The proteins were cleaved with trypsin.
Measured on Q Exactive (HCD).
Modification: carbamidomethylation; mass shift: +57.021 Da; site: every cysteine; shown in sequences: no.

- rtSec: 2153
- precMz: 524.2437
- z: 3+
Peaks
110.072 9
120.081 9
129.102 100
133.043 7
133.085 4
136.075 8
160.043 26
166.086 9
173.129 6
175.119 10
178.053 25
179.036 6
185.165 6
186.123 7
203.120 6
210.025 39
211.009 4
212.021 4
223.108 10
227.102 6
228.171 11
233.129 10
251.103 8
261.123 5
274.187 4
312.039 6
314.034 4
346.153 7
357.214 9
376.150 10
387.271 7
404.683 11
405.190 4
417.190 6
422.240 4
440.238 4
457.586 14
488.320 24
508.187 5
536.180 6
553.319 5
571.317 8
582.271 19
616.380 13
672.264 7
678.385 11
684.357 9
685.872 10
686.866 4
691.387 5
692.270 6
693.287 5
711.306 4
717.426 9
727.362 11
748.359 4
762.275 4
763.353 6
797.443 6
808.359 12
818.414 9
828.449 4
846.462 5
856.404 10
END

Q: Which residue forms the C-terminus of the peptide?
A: Residue: phenylalanine (F).

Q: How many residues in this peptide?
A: The peptide has 13 residues.

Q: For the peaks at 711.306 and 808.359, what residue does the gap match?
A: Delta = 97.053; match: proline (P) (residue mass 97.053).

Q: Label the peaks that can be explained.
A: [(120.081, "Imm-F"), (133.043, "Imm-C(cam)"), (136.075, "Imm-Y"), (166.086, "y1"), (228.171, "b2"), (404.683, "y7++"), (422.240, "y4"), (582.271, "y5"), (672.264, "y11++"), (711.306, "y6"), (763.353, "b6"), (808.359, "y7")]

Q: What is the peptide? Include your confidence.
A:
1) VKPYDCPECGKAF	strong, 90%

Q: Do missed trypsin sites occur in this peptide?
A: The peptide has 1, after K11.

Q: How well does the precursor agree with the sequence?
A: The calculated m/z equals 524.2391; accordingly, the error equals +8.7 ppm.

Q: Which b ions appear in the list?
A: b2 and b6.

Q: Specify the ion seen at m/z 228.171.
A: The ion at m/z 228.171 is b2, corresponding to the first 2 residues (VK), charge 1+.